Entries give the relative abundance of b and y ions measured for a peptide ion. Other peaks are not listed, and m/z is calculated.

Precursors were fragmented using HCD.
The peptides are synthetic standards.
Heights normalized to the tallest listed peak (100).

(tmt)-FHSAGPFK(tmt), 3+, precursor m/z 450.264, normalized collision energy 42
257.65: I = 74 [b2(2+)]
301.17: I = 39 [b3(2+)]
310.70: I = 15 [y3(2+)]
336.69: I = 5 [b4(2+)]
365.20: I = 10 [b5(2+)]
376.28: I = 93 [y1]
377.24: I = 91 [b1]
514.30: I = 48 [b2]
523.34: I = 100 [y2]
601.33: I = 17 [b3]
620.40: I = 22 [y3]
672.37: I = 7 [b4]
677.42: I = 25 [y4]
729.39: I = 8 [b5]
748.46: I = 5 [y5]

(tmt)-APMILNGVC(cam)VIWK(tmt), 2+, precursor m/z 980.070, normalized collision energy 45
301.21: I = 100 [b1]
376.28: I = 56 [y1]
398.26: I = 30 [b2]
529.30: I = 75 [b3]
562.36: I = 51 [y2]
642.38: I = 49 [b4]
675.44: I = 17 [y3]
755.47: I = 17 [b5]
774.51: I = 5 [y4]
869.51: I = 12 [b6]
926.53: I = 16 [b7]
934.54: I = 3 [y5]
1025.60: I = 6 [b8]
1185.63: I = 3 [b9]

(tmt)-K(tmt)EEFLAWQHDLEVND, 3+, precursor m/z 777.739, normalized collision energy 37
248.09: I = 7 [y2]
294.22: I = 2 [b1(2+)]
347.16: I = 1 [y3]
358.74: I = 6 [b2(2+)]
423.26: I = 11 [b3(2+)]
496.79: I = 16 [b4(2+)]
553.34: I = 35 [b5(2+)]
587.43: I = 2 [b1]
588.86: I = 100 [b6(2+)]
681.89: I = 33 [b7(2+)]
745.92: I = 47 [b8(2+)]
814.45: I = 1 [b9(2+)]
845.51: I = 2 [b3]
871.97: I = 7 [b10(2+)]
992.58: I = 2 [b4]
1105.67: I = 5 [b5]
1176.70: I = 8 [b6]
1362.78: I = 2 [b7]

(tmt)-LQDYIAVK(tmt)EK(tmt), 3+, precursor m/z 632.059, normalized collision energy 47
343.25: I = 51 [b1]
376.28: I = 44 [y1]
431.79: I = 4 [y3(2+)]
471.31: I = 22 [b2]
481.33: I = 5 [y4(2+)]
505.32: I = 27 [y2]
516.84: I = 8 [y5(2+)]
573.39: I = 4 [y6(2+)]
586.34: I = 100 [b3]
654.92: I = 6 [y7(2+)]
695.43: I = 2 [b8(2+)]
712.43: I = 1 [y8(2+)]
749.40: I = 37 [b4]
933.52: I = 19 [b6]
961.64: I = 5 [y4]
1032.68: I = 8 [y5]
1145.77: I = 1 [y6]
1423.86: I = 1 [y8]

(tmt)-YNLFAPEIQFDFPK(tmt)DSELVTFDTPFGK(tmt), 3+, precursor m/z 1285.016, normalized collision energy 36
376.28: I = 28 [y1]
393.23: I = 22 [b1]
433.30: I = 27 [y2]
507.28: I = 42 [b2]
580.37: I = 4 [y3]
620.36: I = 56 [b3]
677.42: I = 70 [y4]
767.43: I = 82 [b4]
778.47: I = 70 [y5]
838.47: I = 100 [b5]
893.49: I = 12 [y6]
935.52: I = 3 [b6]
1040.56: I = 17 [y7]
1064.56: I = 23 [b7]
1070.09: I = 41 [y15(2+)]
1085.09: I = 5 [b14(2+)]
1141.61: I = 32 [y8]
1142.61: I = 27 [b15(2+)]
1143.62: I = 58 [y16(2+)]
1177.65: I = 17 [b8]
1201.14: I = 7 [y17(2+)]
1240.68: I = 14 [y9]
1250.64: I = 14 [b17(2+)]
1274.67: I = 7 [y18(2+)]
1305.70: I = 8 [b9]
1307.19: I = 8 [b18(2+)]
1338.70: I = 4 [y19(2+)]
1353.76: I = 8 [y10]
1356.72: I = 9 [b19(2+)]
1395.24: I = 4 [y20(2+)]
1452.77: I = 3 [b10]
1482.80: I = 4 [y11]
1508.29: I = 12 [y22(2+)]
1538.29: I = 9 [b22(2+)]
1543.81: I = 5 [y23(2+)]
1567.80: I = 17 [b11]
1569.84: I = 10 [y12]
1684.86: I = 3 [y13]
1714.87: I = 4 [b12]

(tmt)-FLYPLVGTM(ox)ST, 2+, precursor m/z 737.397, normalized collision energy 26
120.07: I = 1 [y1]
207.10: I = 4 [y2]
354.13: I = 17 [y3]
377.24: I = 5 [b1]
455.18: I = 5 [y4]
490.32: I = 15 [b2]
512.20: I = 12 [y5]
611.27: I = 11 [y6]
653.39: I = 73 [b3]
750.44: I = 4 [b4]
821.41: I = 11 [y8]
863.52: I = 84 [b5]
962.59: I = 100 [b6]
984.47: I = 1 [y9]
1019.61: I = 29 [b7]
1120.66: I = 23 [b8]
1267.70: I = 5 [b9]

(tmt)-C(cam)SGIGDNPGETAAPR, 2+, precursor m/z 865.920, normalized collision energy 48
175.12: I = 71 [y1]
272.17: I = 78 [y2]
343.21: I = 24 [y3]
390.20: I = 97 [b1]
414.25: I = 27 [y4]
477.23: I = 47 [b2]
515.29: I = 51 [y5]
534.25: I = 100 [b3]
644.34: I = 3 [y6]
647.34: I = 44 [b4]
701.36: I = 8 [y7]
704.36: I = 20 [b5]
798.41: I = 29 [y8]
819.39: I = 80 [b6]
912.45: I = 42 [y9]
933.43: I = 63 [b7]
1084.50: I = 3 [y11]
1087.50: I = 3 [b9]
1216.55: I = 3 [b10]

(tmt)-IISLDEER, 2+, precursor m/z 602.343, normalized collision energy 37
175.12: I = 92 [y1]
304.16: I = 100 [y2]
343.25: I = 68 [b1]
433.20: I = 84 [y3]
456.34: I = 36 [b2]
543.37: I = 35 [b3]
548.23: I = 6 [y4]
656.45: I = 15 [b4]
661.32: I = 5 [y5]
748.35: I = 19 [y6]
771.48: I = 83 [b5]
861.43: I = 37 [y7]
900.52: I = 34 [b6]
1029.57: I = 15 [b7]

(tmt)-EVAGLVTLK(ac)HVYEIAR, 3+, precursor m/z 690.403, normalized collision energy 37
175.12: I = 18 [y1]
246.16: I = 10 [y2]
359.24: I = 10 [y3]
444.24: I = 38 [y7(2+)]
458.28: I = 11 [b2]
488.28: I = 11 [y4]
585.84: I = 3 [y9(2+)]
586.34: I = 60 [b4]
636.36: I = 10 [y10(2+)]
651.35: I = 78 [y5]
660.40: I = 18 [b10(2+)]
699.42: I = 100 [b5]
709.93: I = 9 [b11(2+)]
750.41: I = 75 [y6]
791.46: I = 4 [b12(2+)]
798.49: I = 55 [b6]
856.00: I = 7 [y15(2+)]
887.47: I = 99 [y7]
899.54: I = 42 [b7]
1012.62: I = 18 [b8]
1057.58: I = 40 [y8]
1170.66: I = 14 [y9]
1182.73: I = 15 [b9]
1271.71: I = 16 [y10]